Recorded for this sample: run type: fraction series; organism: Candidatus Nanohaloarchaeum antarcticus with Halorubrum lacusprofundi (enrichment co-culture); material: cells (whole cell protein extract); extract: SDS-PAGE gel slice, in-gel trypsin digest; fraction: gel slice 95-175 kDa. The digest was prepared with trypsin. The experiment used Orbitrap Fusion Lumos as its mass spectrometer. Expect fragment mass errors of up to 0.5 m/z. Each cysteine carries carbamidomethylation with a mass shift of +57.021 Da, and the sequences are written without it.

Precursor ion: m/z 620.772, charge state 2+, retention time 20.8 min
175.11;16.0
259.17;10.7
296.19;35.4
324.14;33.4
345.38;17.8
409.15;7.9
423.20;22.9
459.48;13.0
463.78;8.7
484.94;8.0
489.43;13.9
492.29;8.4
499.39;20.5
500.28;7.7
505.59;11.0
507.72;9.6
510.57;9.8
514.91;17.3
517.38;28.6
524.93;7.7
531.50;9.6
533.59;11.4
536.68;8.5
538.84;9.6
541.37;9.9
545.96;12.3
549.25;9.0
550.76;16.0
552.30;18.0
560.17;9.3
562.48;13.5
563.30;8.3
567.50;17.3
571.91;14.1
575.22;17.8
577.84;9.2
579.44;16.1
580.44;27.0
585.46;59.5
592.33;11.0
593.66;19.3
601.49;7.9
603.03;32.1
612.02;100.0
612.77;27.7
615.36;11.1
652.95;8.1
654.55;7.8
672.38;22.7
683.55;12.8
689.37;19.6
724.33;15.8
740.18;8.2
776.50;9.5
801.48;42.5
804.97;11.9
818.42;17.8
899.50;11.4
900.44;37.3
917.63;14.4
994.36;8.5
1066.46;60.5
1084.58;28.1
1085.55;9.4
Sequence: CYVEGDARDR, 0.99
Chemical formula: C49H77N17O19S
Explained intensity: 42%
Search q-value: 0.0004
Order not fixed by the main ion series: C1-Y2, G5-D6, A7-D9
Peak assignments: 612.02 precursor-H2O 2+, 1066.46 b9, 900.44 y8-NH3, 296.19 a2, 324.14 b2, 517.38 y4, 423.20 b3, 672.38 y6-NH3, 689.37 y6, 552.30 b4, 345.38 y6 2+, 818.42 y7, 175.11 y1, 724.33 b6, 459.48 y8 2+, 899.50 y8-H2O, 615.36 y5-NH3, 524.93 b9-H2O 2+